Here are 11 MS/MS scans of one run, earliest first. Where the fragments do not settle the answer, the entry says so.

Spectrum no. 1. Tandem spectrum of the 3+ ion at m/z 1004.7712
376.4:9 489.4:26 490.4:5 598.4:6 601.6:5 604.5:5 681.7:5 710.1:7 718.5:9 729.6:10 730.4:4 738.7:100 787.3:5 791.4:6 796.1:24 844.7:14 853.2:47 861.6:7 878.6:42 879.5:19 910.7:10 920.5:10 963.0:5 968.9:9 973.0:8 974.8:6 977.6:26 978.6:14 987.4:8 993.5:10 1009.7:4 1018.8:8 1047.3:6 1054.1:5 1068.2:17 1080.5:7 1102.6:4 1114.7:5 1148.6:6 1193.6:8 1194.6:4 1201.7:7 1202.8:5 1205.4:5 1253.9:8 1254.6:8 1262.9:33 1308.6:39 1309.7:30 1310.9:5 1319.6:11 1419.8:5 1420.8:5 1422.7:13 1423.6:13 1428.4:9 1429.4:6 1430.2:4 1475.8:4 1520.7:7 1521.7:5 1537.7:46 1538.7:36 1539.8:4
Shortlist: {"(tmt)-EC(cam)GTNEC(cam)LDNN(deam)GGC(cam)SHVC(cam)NDLK(tmt)": "95%"}
Precursor mass error: +1.1 ppm
Bonds covered: 16 of 21
Organism: Homo sapiens
Neutral mass: 3011.292 Da
Order not shown by the fragments: E1-N5, G13-C14
Peaks accounted for:
376.4: y1 +K(tmt)
489.4: y2 +L
604.5: y3 +D
718.5: y4 +N
878.6: y5 +C(cam)
977.6: y6 +V
1114.7: y7 +H
1201.7: y8 +S
710.1: y10++ +GC(cam)
1475.8: y11 +G
738.7: y11++
796.1: y12++ +N(deam)
853.2: y13++ +N
910.7: y14++ +D
1047.3: y16++ +C(cam)L
791.4: b5
920.5: b6 +E
1080.5: b7 +C(cam)
1193.6: b8 +L
1308.6: b9 +D
1422.7: b10 +N
1537.7: b11 +N(deam)
1068.2: b17++
1262.9: b20++ +C(cam)ND
861.6: y5-NH3
729.6: y11-H2O++
1102.6: y17-H2O++
490.4: y2 13C
879.5: y5 13C
978.6: y6 13C
1194.6: b8 13C
1202.8: y8 13C
1309.7: b9 13C
1423.6: b10 13C
1538.7: b11 13C

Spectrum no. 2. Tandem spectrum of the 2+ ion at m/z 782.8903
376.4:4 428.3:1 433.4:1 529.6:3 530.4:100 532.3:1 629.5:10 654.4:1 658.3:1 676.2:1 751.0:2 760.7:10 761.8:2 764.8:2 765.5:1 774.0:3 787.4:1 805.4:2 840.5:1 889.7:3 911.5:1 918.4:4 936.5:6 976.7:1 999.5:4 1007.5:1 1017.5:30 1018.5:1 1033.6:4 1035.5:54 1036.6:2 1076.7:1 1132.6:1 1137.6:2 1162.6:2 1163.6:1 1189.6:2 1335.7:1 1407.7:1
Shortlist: {"DTSVEGSEMVPGK(tmt)": "99%"}
Precursor mass error: +0.5 ppm
Bonds covered: 8 of 12
Organism: Homo sapiens
Neutral mass: 1563.766 Da
Order not shown by the fragments: D1-V4, G6-S7
Peaks accounted for:
376.4: y1 +K(tmt)
433.4: y2 +G
530.4: y3 +P
629.5: y4 +V
760.7: y5 +M
889.7: y6 +E
1033.6: y8 +GS
1162.6: y9 +E
805.4: b8
936.5: b9 +M
1035.5: b10 +V
1132.6: b11 +P
1189.6: b12 +G
787.4: b8-H2O
918.4: b9-H2O
1017.5: b10-H2O
774.0: parent-H2O++
761.8: y5 13C
1018.5: b10-H2O 13C
1036.6: b10 13C
1163.6: y9 13C

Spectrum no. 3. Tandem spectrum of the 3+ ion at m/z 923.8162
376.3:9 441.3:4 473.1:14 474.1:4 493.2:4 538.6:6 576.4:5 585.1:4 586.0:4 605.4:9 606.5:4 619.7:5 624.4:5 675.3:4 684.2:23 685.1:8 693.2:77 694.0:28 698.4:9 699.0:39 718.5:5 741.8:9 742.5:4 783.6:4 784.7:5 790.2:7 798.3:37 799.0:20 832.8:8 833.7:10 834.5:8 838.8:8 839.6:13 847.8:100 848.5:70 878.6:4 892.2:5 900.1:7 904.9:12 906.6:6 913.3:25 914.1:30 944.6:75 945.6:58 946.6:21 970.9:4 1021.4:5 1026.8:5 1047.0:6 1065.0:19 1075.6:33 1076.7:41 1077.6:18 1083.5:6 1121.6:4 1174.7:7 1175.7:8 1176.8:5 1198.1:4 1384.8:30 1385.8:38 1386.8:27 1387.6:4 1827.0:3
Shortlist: {"(tmt)-SLHTNTN(deam)GNSEPLVMPEINDK(tmt)": "40%", "(tmt)-SLHTNTNGNSEPLVMPEINDK(tmt) via the M+1 peak": "20%", "(tmt)-SLHTN(deam)TNGNSEPLVMPEINDK(tmt)": "20%", "(tmt)-SLHTNTNGN(deam)SEPLVMPEINDK(tmt)": "5%"}
Deamidation and a 13C precursor both add about 1 Da.
Organism: Homo sapiens
Neutral mass: 2768.427 Da
Peaks accounted for for the leading candidate:
376.3: y1 +K(tmt)
605.4: y3 +ND
718.5: y4 +I
944.6: y6 +PE
473.1: y6++
1075.6: y7 +M
538.6: y7++
1174.7: y8 +V
1384.8: y10 +PL
693.2: y10++
1385.8: b11
741.8: b12++ +P
798.3: b13++ +L
913.3: b15++ +VM
1026.8: b17++ +PE
1083.5: b18++ +I
684.2: y10-H2O++
847.8: y5 or b14++
904.9: b15-H2O++ or b15-NH3++
606.5: y3 13C
1386.8: b11 13C

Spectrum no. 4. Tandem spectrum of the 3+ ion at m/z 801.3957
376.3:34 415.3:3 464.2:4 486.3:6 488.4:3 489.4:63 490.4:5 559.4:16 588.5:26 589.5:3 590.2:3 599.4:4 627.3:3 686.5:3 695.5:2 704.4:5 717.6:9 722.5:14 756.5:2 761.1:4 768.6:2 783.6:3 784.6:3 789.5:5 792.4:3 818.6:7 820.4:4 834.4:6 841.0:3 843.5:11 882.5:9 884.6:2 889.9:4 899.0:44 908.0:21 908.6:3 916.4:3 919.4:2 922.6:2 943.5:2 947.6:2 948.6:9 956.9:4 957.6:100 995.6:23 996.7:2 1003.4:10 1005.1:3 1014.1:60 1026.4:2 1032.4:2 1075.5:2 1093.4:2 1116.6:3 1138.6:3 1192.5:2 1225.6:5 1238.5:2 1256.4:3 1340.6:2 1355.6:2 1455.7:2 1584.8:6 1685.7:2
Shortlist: {"(tmt)-ETVYC(cam)LN(deam)DDDETEVLK(tmt)": "95%"}
Precursor mass error: +1.7 ppm
Bonds covered: 12 of 15
Organism: Homo sapiens
Neutral mass: 2401.165 Da
Order not shown by the fragments: E1-V3, N7-D8
Peaks accounted for:
376.3: y1 +K(tmt)
489.4: y2 +L
588.5: y3 +V
717.6: y4 +E
818.6: y5 +T
761.1: y11++
841.0: y12++ +C(cam)
922.6: y13++ +Y
559.4: b3 +(tmt)-ETV
722.5: b4 +Y
882.5: b5 +C(cam)
995.6: b6 +L
1225.6: b8 +N(deam)D
1340.6: b9 +D
1455.7: b10 +D
1584.8: b11 +E
843.5: b12++ +T
908.0: b13++ +E
957.6: b14++ +V
1014.1: b15++ +L
899.0: b13-H2O++
948.6: b14-H2O++
1005.1: b15-H2O++
490.4: y2 13C
996.7: b6 13C

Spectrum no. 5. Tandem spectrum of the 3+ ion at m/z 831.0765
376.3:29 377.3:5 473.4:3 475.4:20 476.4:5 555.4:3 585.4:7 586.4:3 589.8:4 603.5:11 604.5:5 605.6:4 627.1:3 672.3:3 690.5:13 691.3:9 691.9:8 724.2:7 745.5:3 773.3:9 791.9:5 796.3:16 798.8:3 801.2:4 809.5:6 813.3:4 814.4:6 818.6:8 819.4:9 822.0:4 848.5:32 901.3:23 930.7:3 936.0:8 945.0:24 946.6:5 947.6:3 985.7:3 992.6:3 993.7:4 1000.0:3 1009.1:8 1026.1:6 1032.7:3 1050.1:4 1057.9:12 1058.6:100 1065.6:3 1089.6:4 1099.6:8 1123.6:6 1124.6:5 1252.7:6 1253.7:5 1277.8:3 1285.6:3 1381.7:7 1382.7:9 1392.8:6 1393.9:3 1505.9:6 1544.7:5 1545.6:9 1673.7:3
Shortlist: {"(tmt)-ELLC(cam)C(cam)SMEEYQQSQVK(tmt) via the M+1 peak": "95%"}
Bonds covered: 11 of 15
Organism: Homo sapiens
Neutral mass: 2490.208 Da (M+1 peak)
Order not shown by the fragments: E1-C4, C5-S6
Peaks accounted for:
376.3: y1 +K(tmt)
475.4: y2 +V
603.5: y3 +Q
690.5: y4 +S
818.6: y5 +Q
946.6: y6 +Q
555.4: y7++ +Y
745.5: b4
992.6: b6 +C(cam)S
1123.6: b7 +M
1252.7: b8 +E
1381.7: b9 +E
1544.7: b10 +Y
773.3: b10++
901.3: b12++ +QQ
377.3: y1 13C
476.4: y2 13C
604.5: y3 13C
947.6: y6 13C
1124.6: b7 13C
1253.7: b8 13C

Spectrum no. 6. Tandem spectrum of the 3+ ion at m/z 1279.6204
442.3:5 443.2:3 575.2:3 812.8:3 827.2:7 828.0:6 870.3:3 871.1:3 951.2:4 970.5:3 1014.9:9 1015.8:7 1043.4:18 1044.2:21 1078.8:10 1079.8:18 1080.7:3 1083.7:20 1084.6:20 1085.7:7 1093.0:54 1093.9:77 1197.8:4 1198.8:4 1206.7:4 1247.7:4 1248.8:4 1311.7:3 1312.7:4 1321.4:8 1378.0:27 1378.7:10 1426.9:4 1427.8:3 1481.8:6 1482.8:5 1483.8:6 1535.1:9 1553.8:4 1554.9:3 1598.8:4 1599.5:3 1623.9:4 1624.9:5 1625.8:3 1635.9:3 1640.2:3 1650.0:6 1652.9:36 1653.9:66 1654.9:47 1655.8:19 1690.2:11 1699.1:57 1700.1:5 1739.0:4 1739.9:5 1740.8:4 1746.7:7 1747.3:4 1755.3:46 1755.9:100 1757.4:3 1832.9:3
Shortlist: {"(tmt)-LHIVEEESVTDAADC(cam)EGVPEDDLPTDQTVLPGR via the M+1 peak": "85%"}
Bonds covered: 11 of 32
Organism: Homo sapiens
Neutral mass: 3835.839 Da (M+1 peak)
Order not shown by the fragments: H2-E7, S8-D11, C15-E16, P19-E20, D21-L23, P24-V29, L30-R33
Peaks accounted for:
442.3: y4
1083.7: y10
1426.9: y13 +DDL
1652.9: y15 +PE
827.2: y15++
1747.3: y32++
1079.8: b7
1481.8: b11
1623.9: b13 +AA
1739.0: b14 +D
1014.9: b16++ +C(cam)E
1043.4: b17++ +G
1093.0: b18++ +V
1635.9: y15-NH3
1247.7: b9-H2O
1080.7: b7 13C
1248.8: b9-H2O 13C
1427.8: y13 13C
1482.8: b11 13C

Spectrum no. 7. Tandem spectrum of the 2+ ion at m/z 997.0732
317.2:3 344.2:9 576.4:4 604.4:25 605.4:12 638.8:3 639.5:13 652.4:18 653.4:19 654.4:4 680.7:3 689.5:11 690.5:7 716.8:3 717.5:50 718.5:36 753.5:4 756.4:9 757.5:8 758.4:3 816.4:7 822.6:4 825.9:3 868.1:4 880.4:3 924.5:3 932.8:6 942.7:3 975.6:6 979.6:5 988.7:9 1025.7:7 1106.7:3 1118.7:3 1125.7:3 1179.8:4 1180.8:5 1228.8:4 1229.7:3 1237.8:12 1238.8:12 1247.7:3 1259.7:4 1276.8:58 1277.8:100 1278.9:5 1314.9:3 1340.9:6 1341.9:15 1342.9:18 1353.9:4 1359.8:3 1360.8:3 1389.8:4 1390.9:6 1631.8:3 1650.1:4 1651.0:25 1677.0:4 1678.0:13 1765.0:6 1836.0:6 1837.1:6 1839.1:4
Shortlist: {"(tmt)-SPAGVDLSLTGLPPPVSR via the M+1 peak": "30%"}
Neutral mass: 1992.132 Da (M+1 peak)
Peaks accounted for:
652.4: y6
822.6: y8 +GL
317.2: b1 +(tmt)-S
756.4: b6
1340.9: b12
1631.8: b15 +PPP
344.2: y3-NH3
1106.7: y11-NH3

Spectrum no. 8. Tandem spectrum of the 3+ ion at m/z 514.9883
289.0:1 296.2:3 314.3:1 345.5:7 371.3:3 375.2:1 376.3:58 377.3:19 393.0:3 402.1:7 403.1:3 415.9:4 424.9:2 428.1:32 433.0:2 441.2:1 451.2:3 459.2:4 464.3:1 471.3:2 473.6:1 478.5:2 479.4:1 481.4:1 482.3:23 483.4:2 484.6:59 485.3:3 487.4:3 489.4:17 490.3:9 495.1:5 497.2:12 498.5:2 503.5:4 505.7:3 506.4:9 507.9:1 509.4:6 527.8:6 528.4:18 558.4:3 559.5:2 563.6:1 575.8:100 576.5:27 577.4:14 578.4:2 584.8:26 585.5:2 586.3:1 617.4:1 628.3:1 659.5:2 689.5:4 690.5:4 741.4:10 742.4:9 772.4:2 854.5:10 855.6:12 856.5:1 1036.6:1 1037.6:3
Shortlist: {"(tmt)-N(deam)ADPILISLK(tmt)": "98%"}
Precursor mass error: -0.2 ppm
Bonds covered: 5 of 9
Organism: Homo sapiens
Neutral mass: 1541.943 Da
Order not shown by the fragments: N1-I5
Peaks accounted for:
376.3: y1 +K(tmt)
489.4: y2 +L
576.5: y3 +S
689.5: y4 +I
402.1: y5++ +L
741.4: b5
371.3: b5++
854.5: b6 +L
428.1: b6++
484.6: b7++ +I
527.8: b8++ +S
584.8: b9++ +L
558.4: y3-H2O
1037.6: b8-NH3
377.3: y1 13C

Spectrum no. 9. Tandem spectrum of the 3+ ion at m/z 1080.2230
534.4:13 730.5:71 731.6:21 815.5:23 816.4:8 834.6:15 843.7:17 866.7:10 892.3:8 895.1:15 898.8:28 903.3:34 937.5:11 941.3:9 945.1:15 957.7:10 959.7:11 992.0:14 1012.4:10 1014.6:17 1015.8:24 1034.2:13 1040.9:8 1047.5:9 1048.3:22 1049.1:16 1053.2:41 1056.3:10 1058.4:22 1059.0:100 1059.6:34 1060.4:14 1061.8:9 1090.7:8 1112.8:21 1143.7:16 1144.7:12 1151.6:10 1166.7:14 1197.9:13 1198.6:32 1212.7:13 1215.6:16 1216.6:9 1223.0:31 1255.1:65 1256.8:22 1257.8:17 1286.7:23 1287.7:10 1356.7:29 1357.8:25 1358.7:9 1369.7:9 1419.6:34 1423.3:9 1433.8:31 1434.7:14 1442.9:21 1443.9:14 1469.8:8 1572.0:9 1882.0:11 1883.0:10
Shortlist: {"(tmt)-DIIEDEDGVAM(ox)PHQ(deam)WLEGNLPVSAK(tmt)": "85%"}
Precursor mass error: +6.2 ppm
Bonds covered: 14 of 24
Organism: Homo sapiens
Neutral mass: 3237.647 Da
Order not shown by the fragments: D1-D5, E6-D7, G8-V9, P12-H13, P21-V22, S23-K25
Peaks accounted for:
534.4: y3 +SAK(tmt)
730.5: y5 +PV
843.7: y6 +L
957.7: y7 +N
1014.6: y8 +G
1143.7: y9 +E
1256.8: y10 +L
1442.9: y11 +W
1572.0: y12 +Q(deam)
903.3: y14++ +PH
1090.7: y18++
1212.7: y20++ +ED
815.5: b5
1059.6: b7 +ED
1215.6: b9 +GV
1286.7: b10 +A
1433.8: b11 +M(ox)
834.6: b13++ +PH
992.0: b15++ +Q(deam)W
1198.6: b19++
1255.1: b20++ +L
1053.2: y17-H2O++
1423.3: b24-H2O++
731.6: y5 13C
816.4: b5 13C
1144.7: y9 13C
1216.6: b9 13C
1257.8: y10 13C
1287.7: b10 13C
1434.7: b11 13C
1443.9: y11 13C

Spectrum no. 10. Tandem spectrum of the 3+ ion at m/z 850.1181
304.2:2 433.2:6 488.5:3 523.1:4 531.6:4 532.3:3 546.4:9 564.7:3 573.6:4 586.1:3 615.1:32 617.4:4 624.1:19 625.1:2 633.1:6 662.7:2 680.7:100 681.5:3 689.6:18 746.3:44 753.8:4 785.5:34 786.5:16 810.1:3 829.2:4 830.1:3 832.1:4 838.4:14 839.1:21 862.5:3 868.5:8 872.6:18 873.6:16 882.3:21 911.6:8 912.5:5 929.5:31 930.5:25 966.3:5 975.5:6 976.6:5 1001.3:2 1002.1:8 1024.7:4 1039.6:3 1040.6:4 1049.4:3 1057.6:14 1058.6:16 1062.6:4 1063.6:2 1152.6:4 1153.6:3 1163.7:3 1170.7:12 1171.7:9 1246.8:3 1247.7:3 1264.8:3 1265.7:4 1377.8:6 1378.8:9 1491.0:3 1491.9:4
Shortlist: {"(tmt)-SDITSELSTTIIQGSPAALEER via the M+1 peak": "99%"}
Bonds covered: 15 of 21
Organism: Homo sapiens
Neutral mass: 2547.332 Da (M+1 peak)
Order not shown by the fragments: S1-I3, T4-E6, P16-A17, E21-R22
Peaks accounted for:
304.2: y2 +ER
433.2: y3 +E
546.4: y4 +L
617.4: y5 +A
785.5: y7 +PA
872.6: y8 +S
929.5: y9 +G
1057.6: y10 +Q
1170.7: y11 +I
586.1: y11++
1002.1: y19++
862.5: b6
975.5: b7 +L
1062.6: b8 +S
1163.7: b9 +T
1264.8: b10 +T
1377.8: b11 +I
689.6: b11++
1491.0: b12 +I
746.3: b12++
810.1: b13++ +Q
838.4: b14++ +G
882.3: b15++ +S
966.3: b17++ +PA
911.6: y9-H2O
1039.6: y10-H2O
1040.6: y10-NH3
1265.7: y12-H2O
1246.8: b10-H2O
680.7: b11-H2O++
786.5: y7 13C
912.5: y9-H2O 13C
976.6: b7 13C
1063.6: b8 13C
1171.7: y11 13C
1247.7: b10-H2O 13C

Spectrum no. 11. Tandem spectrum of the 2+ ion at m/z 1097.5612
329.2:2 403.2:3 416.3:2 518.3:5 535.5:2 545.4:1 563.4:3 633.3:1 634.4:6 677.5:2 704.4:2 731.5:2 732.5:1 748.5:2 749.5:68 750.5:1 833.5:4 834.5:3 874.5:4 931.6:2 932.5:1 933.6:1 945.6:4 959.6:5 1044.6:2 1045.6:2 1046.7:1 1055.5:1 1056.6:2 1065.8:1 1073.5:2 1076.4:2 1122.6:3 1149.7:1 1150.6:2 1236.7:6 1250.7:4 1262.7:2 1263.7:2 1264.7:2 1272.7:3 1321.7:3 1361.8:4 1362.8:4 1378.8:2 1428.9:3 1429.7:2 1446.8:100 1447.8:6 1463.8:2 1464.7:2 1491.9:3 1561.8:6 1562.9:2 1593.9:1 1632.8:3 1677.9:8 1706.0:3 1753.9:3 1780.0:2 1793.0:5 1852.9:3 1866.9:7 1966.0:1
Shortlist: {"(tmt)-LVC(cam)ESLINSDTLEWER via the M+1 peak": "60%", "(tmt)-SWEDSPERGRPHERAR": "20%"}
More than one peptide fits the precursor and some of the fragments.
Neutral mass: 2193.108 Da (M+1 peak)
Peaks accounted for for the leading candidate:
833.5: y6
518.3: y8++ +SD
731.5: b4
931.6: b6 +SL
932.5: b6 13C

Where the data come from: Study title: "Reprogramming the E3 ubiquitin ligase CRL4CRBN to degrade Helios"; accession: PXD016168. The sample under study is from Homo sapiens. Recorded for this sample: run type: fraction series; strain: Jurkat; material: cells; health: T-cell acute lymphoblastic leukemia cell line; time: 4 hours; tmt channels: vehicle (DMSO) x3, ALV1 1 µM, ALV2 1 µM; fraction: 14. Digested with trypsin. Acquired on Orbitrap Fusion Lumos with CID. Fragment m/z values are accurate only to about 0.5.